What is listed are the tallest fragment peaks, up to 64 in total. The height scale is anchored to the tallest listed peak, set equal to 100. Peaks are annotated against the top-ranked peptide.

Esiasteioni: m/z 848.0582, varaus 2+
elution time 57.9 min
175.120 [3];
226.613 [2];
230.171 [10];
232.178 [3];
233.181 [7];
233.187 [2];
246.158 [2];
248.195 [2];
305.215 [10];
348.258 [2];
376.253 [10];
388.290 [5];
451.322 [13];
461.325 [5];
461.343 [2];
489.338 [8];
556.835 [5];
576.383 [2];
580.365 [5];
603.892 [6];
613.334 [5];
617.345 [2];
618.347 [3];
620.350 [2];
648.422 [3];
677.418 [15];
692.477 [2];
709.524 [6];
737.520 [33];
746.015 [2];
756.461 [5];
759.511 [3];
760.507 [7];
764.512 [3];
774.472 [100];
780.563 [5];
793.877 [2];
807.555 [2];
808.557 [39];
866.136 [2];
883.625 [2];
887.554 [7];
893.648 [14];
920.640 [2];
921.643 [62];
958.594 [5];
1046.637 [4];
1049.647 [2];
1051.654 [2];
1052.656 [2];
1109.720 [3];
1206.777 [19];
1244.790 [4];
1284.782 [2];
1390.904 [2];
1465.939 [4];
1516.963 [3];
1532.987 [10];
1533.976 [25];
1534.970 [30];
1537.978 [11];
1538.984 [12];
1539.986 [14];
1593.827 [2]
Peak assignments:
451.322 y1 +K[TMTpro]
580.365 y2 +E
677.418 y3 +P
774.472 y4 +P
887.554 y5 +L
958.594 y6 +A
737.520 b1 +[TMTpro]-K[TMTpro]
808.557 b2 +A
921.643 b3 +L
1244.790 b6 +PPE
756.461 y4-H2O
709.524 a1
780.563 a2
893.648 a3
305.215 tag ion
Possible sequences: {"[TMTpro]-K[TMTpro]ALPPEK[TMTpro]": "almost certain"}
Theoretical neutral mass: 1694.0912 Da | Cleavages seen: 6 of 6 | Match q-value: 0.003 | Order not fixed by the main ion series: none

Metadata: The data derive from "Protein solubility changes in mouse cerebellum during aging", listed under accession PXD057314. This one is from Mus musculus. The study examines how protein solubility in mouse cerebellum changes with age, profiling soluble and insoluble (insolubilome) tissue fractions. Samples were pooled in one 18-plex TMT set, and each run is one basic pH reverse phase fraction of that pooled mix. Experimental condition: run type: fraction series; material: cerebellum; fraction: 20. Cleavage enzyme: trypsin. Peptides were fragmented with HCD and the spectra were recorded on Orbitrap Exploris 480.